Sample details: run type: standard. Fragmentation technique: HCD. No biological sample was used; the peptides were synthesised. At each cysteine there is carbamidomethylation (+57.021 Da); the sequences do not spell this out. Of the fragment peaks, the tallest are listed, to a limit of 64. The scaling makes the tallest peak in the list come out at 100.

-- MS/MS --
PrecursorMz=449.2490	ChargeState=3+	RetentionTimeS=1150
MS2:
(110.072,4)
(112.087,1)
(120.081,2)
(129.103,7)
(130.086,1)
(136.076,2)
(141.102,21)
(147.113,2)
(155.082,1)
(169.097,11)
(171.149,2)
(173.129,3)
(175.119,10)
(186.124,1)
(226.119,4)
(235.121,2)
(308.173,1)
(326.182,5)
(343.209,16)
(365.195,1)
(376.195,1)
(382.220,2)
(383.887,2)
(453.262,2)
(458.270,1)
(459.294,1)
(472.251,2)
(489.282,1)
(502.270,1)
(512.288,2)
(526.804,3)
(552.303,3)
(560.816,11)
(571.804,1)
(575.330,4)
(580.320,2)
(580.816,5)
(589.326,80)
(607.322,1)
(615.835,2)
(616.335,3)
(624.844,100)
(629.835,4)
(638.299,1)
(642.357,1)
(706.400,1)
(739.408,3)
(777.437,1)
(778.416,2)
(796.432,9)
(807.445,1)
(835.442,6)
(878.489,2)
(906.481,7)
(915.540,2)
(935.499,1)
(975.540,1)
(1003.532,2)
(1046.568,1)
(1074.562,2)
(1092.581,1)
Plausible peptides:
1. PAGPARGPGLEPAR: 0.99
Molecular formula: C58H96N20O17 | Calculated mass: 1344.7262 Da | Precursor error: -0.8 ppm | Intensity explained: 80% | Measured neutral mass: 1344.725 Da | Order taken from the database: A5-R6, G9-L10, P12-A13
Peak labels:
- 175.119: y1
- 343.209: y3
- 472.251: y4
- 642.357: y6
- 739.408: y7
- 796.432: y8
- 512.288: y10(2+)
- 560.816: y11(2+)
- 589.326: y12(2+)
- 624.844: y13(2+)
- 169.097: b2
- 226.119: b3
- 1003.532: b11
- 502.270: b11(2+)
- 326.182: y3-NH3
- 778.416: y8-H2O
- 935.499: y9-NH3
- 552.303: y11-NH3(2+)
- 580.320: y12-H2O(2+)
- 580.816: y12-NH3(2+)
- 615.835: y13-H2O(2+)
- 616.335: y13-NH3(2+)
- 376.195: b5-H2O
- 141.102: a2
- 975.540: a11
- 155.082: int GP
- 382.220: int GPAR
- 112.087: imm(R-NH3)